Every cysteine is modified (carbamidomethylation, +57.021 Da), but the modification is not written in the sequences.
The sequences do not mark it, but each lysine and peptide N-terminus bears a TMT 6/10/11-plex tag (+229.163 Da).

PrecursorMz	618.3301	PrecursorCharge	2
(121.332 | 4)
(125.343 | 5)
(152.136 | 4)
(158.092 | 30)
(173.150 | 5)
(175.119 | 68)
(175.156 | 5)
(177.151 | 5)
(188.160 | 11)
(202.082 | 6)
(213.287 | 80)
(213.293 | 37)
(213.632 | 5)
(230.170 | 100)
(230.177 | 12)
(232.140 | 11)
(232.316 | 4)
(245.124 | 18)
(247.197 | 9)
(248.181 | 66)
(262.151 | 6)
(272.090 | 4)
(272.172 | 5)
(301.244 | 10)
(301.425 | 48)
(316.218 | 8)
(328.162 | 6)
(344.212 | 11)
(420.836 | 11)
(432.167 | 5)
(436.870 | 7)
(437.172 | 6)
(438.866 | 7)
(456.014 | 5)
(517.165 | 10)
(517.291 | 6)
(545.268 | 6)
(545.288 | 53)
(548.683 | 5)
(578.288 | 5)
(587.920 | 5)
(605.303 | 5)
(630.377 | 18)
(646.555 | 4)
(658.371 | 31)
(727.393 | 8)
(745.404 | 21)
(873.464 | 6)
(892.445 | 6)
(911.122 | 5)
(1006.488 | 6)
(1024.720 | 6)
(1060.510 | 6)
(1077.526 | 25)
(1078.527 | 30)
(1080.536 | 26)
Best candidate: NSNLSQTSR (firm)
Modified residues: only the fixed ones
Explained intensity: 43%
Bond coverage: 7 of 8
Source protein: Sodium channel protein type 1 subunit alpha (Scn1a, A2APX8)
Location: 619-627
Protein's organism: Mus musculus
Order taken from the database: S2-N3
Peaks accounted for: 230.170 cleaved tag, 175.119 y1, 545.288 b3, 658.371 b4, 158.092 y1-NH3, 745.404 b5, 245.124 y2-NH3, 630.377 a4, 344.212 b1, 727.393 b5-H2O, 316.218 a1, 262.151 y2, 892.445 y8, 873.464 b6, 517.291 a3, 578.288 y5

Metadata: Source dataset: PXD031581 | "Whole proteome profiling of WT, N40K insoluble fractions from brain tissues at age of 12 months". Sample species: Mus musculus. enzyme=trypsin. Instrument = Q Exactive HF; fragmentation = HCD.